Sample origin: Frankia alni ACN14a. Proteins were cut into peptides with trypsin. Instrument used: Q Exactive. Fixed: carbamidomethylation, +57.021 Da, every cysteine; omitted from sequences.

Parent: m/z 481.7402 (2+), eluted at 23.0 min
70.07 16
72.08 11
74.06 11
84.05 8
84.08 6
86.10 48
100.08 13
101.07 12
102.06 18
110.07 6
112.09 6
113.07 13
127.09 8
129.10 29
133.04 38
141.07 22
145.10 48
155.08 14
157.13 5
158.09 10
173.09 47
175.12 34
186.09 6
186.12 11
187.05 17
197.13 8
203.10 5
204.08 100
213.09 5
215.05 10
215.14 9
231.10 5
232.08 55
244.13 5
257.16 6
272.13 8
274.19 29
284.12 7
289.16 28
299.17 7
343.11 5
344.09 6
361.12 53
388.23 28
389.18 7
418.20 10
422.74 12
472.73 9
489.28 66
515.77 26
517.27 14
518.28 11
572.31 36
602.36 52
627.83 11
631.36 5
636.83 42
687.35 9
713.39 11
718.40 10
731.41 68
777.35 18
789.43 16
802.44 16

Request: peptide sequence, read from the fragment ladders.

Precursor m/z 481.7402 at 2+ works out to 961.466 Da neutral mass.

The y ions, taken from the C-terminus, build up from water plus a proton (19.018):
y1 175.12: +156.10 = R
y? 289.16: +114.04 = a gap consistent with N, or G + G
y? 388.23: +99.07 = V
y? 489.28: +101.05 = T
y? 602.36: +113.08 = L/I
y? 731.41: +129.05 = E
y? 802.44: +71.03 = A
Spacing between the final y ion and MH+: 160.03 = C(+57.02)

b series, read from the N-terminus, beginning at a proton (1.007):
b2 232.08: +231.07 = maybe A + C(+57.02); order not shown
b3 361.12: +129.04 = E

So far the sequence reads CAELTV{114.04}R, with masses in place of the unread parts. I and L are not distinguished.

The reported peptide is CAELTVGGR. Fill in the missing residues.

The gap of 114.04 is GG, calculated 114.043.
Its calculated mass is 961.465 Da, and the precursor gives 961.466.

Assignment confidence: firm
Marked peaks: 204.08 = a2, 731.41 = y7, 489.28 = y5, 232.08 = b2, 361.12 = b3, 602.36 = y6, 86.10 = immonium L/I, 133.04 = a1, 175.12 = y1, 289.16 = y3, 388.23 = y4, 102.06 = immonium E, 802.44 = y8, 713.39 = y7-H2O, 74.06 = immonium T, 72.08 = immonium V, 158.09 = y1-NH3, 472.73 = prec-H2O++, 215.14 = int LT, 272.13 = y3-NH3, 197.13 = int LT-H2O, 84.05 = immonium E-H2O, 112.09 = immonium R-NH3, 343.11 = b3-H2O